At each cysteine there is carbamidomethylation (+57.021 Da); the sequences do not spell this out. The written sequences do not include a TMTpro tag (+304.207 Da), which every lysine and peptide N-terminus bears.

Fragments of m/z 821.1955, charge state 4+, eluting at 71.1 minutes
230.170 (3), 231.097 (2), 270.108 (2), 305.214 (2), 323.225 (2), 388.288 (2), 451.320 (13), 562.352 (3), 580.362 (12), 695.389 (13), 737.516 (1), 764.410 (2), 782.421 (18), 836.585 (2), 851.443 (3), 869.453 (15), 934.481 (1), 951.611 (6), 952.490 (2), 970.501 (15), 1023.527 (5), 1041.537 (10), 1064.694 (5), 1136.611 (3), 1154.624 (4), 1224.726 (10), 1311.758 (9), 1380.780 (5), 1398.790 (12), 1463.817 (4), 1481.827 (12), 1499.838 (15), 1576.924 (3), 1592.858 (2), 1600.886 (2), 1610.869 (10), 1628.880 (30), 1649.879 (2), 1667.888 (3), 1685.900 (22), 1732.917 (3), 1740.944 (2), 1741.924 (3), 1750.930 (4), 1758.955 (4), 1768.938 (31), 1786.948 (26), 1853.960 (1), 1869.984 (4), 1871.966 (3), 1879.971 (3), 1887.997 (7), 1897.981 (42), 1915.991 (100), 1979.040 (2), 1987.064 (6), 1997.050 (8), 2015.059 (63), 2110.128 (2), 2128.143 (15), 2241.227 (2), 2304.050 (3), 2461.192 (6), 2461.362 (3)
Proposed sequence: KVDLCSSTEGTEVILATSSDEK (prob. 0.99)
PTMs: only the fixed ones; Precursor mass error: -0.0 ppm; Share of listed intensity explained: 91%; Observed mass: 3280.753 Da; Residues whose order the peaks leave open: none
Fragment ions:
  231.10 internal-TE
  305.21 whole tag
  451.32 y1
  562.35 y2-H2O
  580.36 y2
  695.39 y3
  737.52 b1
  764.41 y4-H2O
  782.42 y4
  836.59 b2
  851.44 y5-H2O
  869.45 y5
  951.61 b3
  952.49 y6-H2O
  970.50 y6
  1023.53 y7-H2O
  1041.54 y7
  1064.69 b4
  1136.61 y8-H2O
  1154.62 y8
  1224.73 b5
  1311.76 b6
  1380.78 b7-H2O
  1398.79 b7
  1481.83 b8-H2O
  1499.84 b8
  1600.89 a9
  1610.87 b9-H2O
  1628.88 b9
  1667.89 b10-H2O
  1685.90 b10
  1758.96 a11
  1768.94 b11-H2O
  1786.95 b11
  1888.00 a12
  1897.98 b12-H2O
  1915.99 b12
  1987.06 a13
  1997.05 b13-H2O
  2015.06 b13
  2110.13 b14-H2O
  2128.14 b14
  2241.23 b15

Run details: Species: Rattus norvegicus. Conditions of this sample: material: hippocampus; time: young adult (8 weeks old at start); tmt mix: ethanol gavage and water gavage rats; fraction: 24. The peptides result from digestion with trypsin. Spectra from Q Exactive HF.